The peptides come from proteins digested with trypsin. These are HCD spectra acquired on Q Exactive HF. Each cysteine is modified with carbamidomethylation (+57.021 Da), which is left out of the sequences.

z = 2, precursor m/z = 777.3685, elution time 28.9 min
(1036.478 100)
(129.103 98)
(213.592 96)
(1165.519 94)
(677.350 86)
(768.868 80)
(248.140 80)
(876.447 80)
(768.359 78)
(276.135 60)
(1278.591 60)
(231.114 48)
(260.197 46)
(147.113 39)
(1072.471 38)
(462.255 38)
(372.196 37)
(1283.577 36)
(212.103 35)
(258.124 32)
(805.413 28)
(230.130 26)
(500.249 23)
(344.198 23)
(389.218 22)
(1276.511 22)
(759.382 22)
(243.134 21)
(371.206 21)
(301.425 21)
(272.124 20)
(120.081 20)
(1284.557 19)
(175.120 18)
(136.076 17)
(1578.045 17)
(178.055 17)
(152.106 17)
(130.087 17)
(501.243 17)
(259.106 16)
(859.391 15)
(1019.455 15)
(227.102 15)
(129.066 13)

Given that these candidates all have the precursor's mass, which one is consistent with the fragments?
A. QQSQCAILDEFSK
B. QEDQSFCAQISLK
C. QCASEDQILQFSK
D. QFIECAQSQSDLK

D
Per candidate, the matched b and y ions number 1 for A, 2 for B, 1 for C and 11 for D.

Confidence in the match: 99%
Peak labels: {"120.08": "Imm-F", "129.10": "y1-H2O", "130.09": "y1-NH3", "147.11": "y1", "243.13": "internal IE", "248.14": "a2", "258.12": "b2-H2O", "259.11": "b2-NH3", "260.20": "y2", "276.14": "b2", "371.21": "b3-H2O", "372.20": "b3-NH3", "389.22": "b3", "462.26": "y4", "500.25": "b4-H2O", "501.24": "b4-NH3", "677.35": "y6", "768.36": "precursor-H2O++", "768.87": "precursor-H2O++ isotope", "805.41": "y7", "859.39": "b7-H2O", "876.45": "y8", "1019.46": "y9-NH3", "1036.48": "y9", "1165.52": "y10", "1278.59": "y11"}